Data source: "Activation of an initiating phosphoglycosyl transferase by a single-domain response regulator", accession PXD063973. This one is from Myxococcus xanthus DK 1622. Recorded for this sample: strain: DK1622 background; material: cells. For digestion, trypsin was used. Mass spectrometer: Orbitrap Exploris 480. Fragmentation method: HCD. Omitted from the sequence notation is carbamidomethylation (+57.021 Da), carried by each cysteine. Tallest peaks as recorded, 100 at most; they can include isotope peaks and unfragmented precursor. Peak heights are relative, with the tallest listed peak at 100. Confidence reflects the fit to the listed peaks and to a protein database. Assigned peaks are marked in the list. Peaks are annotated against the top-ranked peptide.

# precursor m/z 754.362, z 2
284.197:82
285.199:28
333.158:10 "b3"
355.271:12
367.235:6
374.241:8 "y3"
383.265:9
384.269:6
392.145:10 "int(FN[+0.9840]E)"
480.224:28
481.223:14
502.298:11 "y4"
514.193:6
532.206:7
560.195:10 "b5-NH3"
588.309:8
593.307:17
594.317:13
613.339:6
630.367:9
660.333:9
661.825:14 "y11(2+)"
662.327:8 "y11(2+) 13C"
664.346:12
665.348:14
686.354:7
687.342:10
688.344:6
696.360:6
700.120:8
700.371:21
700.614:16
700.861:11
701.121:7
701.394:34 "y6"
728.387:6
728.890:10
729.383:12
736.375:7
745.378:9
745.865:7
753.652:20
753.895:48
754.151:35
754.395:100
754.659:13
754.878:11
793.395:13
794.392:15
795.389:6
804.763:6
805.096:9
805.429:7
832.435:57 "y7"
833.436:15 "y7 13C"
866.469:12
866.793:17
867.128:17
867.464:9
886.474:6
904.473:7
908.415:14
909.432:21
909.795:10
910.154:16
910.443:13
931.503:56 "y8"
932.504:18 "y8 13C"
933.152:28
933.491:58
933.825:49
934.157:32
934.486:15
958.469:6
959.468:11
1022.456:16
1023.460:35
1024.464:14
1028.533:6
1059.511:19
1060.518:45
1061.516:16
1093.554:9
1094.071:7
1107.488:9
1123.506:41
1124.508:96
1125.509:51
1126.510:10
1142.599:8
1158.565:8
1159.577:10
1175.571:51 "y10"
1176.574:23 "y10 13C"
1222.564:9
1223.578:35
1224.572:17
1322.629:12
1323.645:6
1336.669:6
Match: ANFN[+0.9840]EVMAQQNLK
Confidence: highly likely, 95%
PTMs: deamidation on N4
Calculated mass: 1506.7137 Da
Bond coverage: 7 of 12
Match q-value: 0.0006
Taxon: Myxococcus xanthus
Measured neutral mass: 1506.709 Da
Order not shown by the fragments: A1-N2, N4-E5, A8-Q9, N11-K13